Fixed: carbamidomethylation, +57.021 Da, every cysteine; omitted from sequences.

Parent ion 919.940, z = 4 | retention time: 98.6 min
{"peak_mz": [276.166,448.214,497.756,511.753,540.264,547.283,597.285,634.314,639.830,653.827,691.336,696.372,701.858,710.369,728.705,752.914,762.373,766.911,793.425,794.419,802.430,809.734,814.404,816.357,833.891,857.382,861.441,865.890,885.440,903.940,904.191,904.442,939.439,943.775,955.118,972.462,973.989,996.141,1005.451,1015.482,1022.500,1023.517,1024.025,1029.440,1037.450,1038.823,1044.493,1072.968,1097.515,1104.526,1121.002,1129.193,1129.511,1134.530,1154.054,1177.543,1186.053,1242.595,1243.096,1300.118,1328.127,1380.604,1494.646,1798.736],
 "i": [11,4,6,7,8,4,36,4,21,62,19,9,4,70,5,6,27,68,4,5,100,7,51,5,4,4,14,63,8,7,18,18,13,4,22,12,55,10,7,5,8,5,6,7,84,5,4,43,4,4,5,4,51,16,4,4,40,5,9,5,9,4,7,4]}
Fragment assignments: 276.17 [y2 +TR]; 448.21 [y4 +GD]; 547.28 [y5 +V]; 634.31 [y6 +S]; 691.34 [y7 +G]; 762.37 [y8 +A]; 861.44 [y9 +V]; 1104.53 [y11 +NE]; 1380.60 [y13 +EM[Oxidation]]; 1494.65 [y14 +N]; 816.36 [y15^2 +H]; 865.89 [y16^2 +V]; 1037.45 [y19^2 +PMD]; 1072.97 [y20^2 +A]; 1129.51 [y21^2 +L]; 1186.05 [y22^2 +L]; 1242.60 [y23^2 +I]; 1328.13 [y25^2 +GN]; 955.12 [y27^3 +AH]; 814.40 [b7]; 885.44 [b8 +A]; 1022.50 [b9 +H]; 511.75 [b9^2]; 540.26 [b10^2 +G]; 597.29 [b11^2 +N]; 653.83 [b12^2 +I]; 710.37 [b13^2 +L]; 766.91 [b14^2 +L]; 802.43 [b15^2 +A]; 973.99 [b18^2 +PMD]; 1023.52 [b19^2 +V]; 939.44 [b25^3]; 972.46 [b26^3 +V]; 996.14 [b27^3 +A]; 1134.53 [b32^3]; 833.89 [y16-CH4SO^2]; 857.38 [y16-NH3^2]; 1005.45 [y19-CH4SO^2]; 1097.52 [y21-CH4SO^2]; 1121.00 [y21-NH3^2]; 1154.05 [y22-CH4SO^2]; 1177.54 [y22-NH3^2]; 701.86 [b13-NH3^2]; 793.43 [b15-H2O^2]; 903.94 [precursor-CH4SO^4]; 904.19 [precursor-CH4SO^4 M+1]; 904.44 [precursor-CH4SO^4 M+2]; 1024.03 [b19^2 M+1]; 1243.10 [y23^2 M+1]
Best hit: SEINRVDAHGNILLAPMDVHNEM[Oxidation]NEVAGSVGDTR 0.99
Molecular formula: C151H246N48O55S2; Monoisotopic mass: 3675.7370 Da; Intensity explained: 91%; Cleavages seen: 21 of 33; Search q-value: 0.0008; Protein: Gamma-aminobutyric acid receptor subunit beta-3 (Gabrb3, P63080); Location: 356-389; Observed mass: 3675.731 Da; Residues the ladder does not order: S1-D7, P16-D18, E22-M23, N24-E25, G31-D32, T33-R34

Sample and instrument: The material is from Mus musculus. Sample details: material: hippocampal synaptosomes; treatment: DSSO cross-linking. Protease for the digest: trypsin. Instrument = LTQ Orbitrap; fragmentation = CID.